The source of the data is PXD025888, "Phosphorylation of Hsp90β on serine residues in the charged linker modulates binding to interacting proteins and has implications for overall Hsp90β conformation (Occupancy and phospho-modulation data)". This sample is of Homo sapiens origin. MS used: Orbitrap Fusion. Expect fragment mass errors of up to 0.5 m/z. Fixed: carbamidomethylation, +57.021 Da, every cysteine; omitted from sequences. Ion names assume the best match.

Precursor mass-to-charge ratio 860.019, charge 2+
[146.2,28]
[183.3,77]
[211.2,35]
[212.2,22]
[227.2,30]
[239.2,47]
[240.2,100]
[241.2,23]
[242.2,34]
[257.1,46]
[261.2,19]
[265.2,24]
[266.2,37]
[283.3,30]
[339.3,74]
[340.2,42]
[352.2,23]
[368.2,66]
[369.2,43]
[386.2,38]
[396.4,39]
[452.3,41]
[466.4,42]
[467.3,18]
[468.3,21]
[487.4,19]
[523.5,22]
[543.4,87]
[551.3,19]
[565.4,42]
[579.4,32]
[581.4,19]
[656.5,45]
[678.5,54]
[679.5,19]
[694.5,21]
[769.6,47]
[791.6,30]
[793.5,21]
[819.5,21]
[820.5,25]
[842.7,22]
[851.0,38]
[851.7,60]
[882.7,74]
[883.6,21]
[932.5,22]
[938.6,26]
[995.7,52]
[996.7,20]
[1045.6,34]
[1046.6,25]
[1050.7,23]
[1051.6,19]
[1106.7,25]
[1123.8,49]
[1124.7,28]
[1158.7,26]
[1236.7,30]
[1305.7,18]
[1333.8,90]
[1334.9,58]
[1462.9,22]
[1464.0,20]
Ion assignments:
283.3,y2
396.4,y3
543.4,y4
656.5,y5
769.6,y6
882.7,y7
995.7,y8
1123.8,y9
1236.7,y10
1333.8,y11
1462.9,y12
257.1,b2
386.2,b3
265.2,y2-H2O
1106.7,y9-NH3
239.2,b2-H2O
240.2,b2-NH3
368.2,b3-H2O
579.4,b5-NH3
819.5,b7-H2O
820.5,b7-NH3
932.5,b8-H2O
1158.7,b10-H2O
1305.7,b11-H2O
851.0,prec-H2O++
883.6,y7 13C
996.7,y8 13C
1124.7,y9 13C
1334.9,y11 13C
1464.0,y12 13C
Proposed sequence: QQEPIQILLIFLQK[Label:13C(6)15N(2)] 99%
Mods: a heavy SILAC label on K14; Formula: C75[13C]6H135N17[15N]2O21; Cleavages seen: 11 of 13; Source protein: SCY1-like protein 2 (SCYL2, Q6P3W7); Location: 419-432; Measured neutral mass: 1718.023 Da; Residues whose order the peaks leave open: Q13-K14